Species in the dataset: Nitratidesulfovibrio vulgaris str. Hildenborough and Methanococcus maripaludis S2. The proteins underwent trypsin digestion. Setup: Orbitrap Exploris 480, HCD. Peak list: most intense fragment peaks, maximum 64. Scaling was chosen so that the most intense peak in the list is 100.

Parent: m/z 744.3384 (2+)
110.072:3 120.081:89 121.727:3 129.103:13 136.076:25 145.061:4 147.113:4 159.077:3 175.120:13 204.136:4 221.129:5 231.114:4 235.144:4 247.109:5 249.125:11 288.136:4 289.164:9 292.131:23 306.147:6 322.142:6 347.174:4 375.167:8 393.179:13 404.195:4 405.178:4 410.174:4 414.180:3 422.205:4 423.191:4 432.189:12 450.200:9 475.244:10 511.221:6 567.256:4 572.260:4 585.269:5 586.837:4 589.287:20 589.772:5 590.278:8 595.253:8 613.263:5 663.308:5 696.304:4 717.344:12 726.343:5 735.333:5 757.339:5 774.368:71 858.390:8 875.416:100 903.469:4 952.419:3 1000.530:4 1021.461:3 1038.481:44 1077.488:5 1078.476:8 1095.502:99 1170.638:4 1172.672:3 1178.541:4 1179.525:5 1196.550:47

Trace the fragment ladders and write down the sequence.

Neutral precursor mass: 1486.662 Da, from m/z 744.3384 at charge 2+.

Beginning at water plus a proton (19.018), read the y ions from the C-terminus:
y1 175.120: +156.102 = R
y2 289.164: +114.044 = N
y3 475.244: +186.080 = W
y4 589.287: +114.043 = N
y5 717.344: +128.057 = Q
y6 774.368: +57.024 = G
y7 875.416: +101.048 = T
y8 1038.481: +163.065 = Y
y9 1095.502: +57.021 = G
y10 1196.550: +101.048 = T
Interval from the last y ion to the full peptide (MH+): 291.12 = a gap (could be Q + Y, in either order)

b series read N-terminus first; origin at a proton (1.007):
b2 145.061: +144.054 = a gap (could be G + S, in either order)
b3 292.131: +147.070 = F
b4 393.179: +101.048 = T
b5 450.200: +57.021 = G
b6 613.263: +163.063 = Y

Sequence with mass gaps: [144.054]FTGYTGQNWNR.

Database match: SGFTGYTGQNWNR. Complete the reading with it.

144.054 = SG (calculated 144.053)
The whole peptide comes to 1486.659 Da, against 1486.662 measured.

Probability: 0.99
Peak identities: y1 at 175.12, y2 at 289.16, y3 at 475.24, y4 at 589.29, y5 at 717.34, y6 at 774.37, y7 at 875.42, y8 at 1038.48, y9 at 1095.50, y10 at 1196.55, b2 at 145.06, b3 at 292.13, b4 at 393.18, b5 at 450.20, b6 at 613.26, y4-NH3 at 572.26, y6-NH3 at 757.34, y7-NH3 at 858.39, y8-NH3 at 1021.46, y9-H2O at 1077.49, y9-NH3 at 1078.48, y10-H2O at 1178.54, y10-NH3 at 1179.53, y10-H2O²⁺ at 589.77, y11-H2O²⁺ at 663.31, b4-H2O at 375.17, b5-H2O at 432.19, b6-H2O at 595.25, b7-H2O at 696.30, a5 at 422.21, a6 at 585.27, precursor-H2O²⁺ at 735.33, TG internal at 159.08, FT-CO internal at 221.13, FT-H2O internal at 231.11, FT internal at 249.13, GFT-H2O internal at 288.14, GFT internal at 306.15, TGY internal at 322.14, TGYT internal at 423.19, immonium F at 120.08, immonium Y at 136.08, y10-H2O²⁺ M+1 at 590.28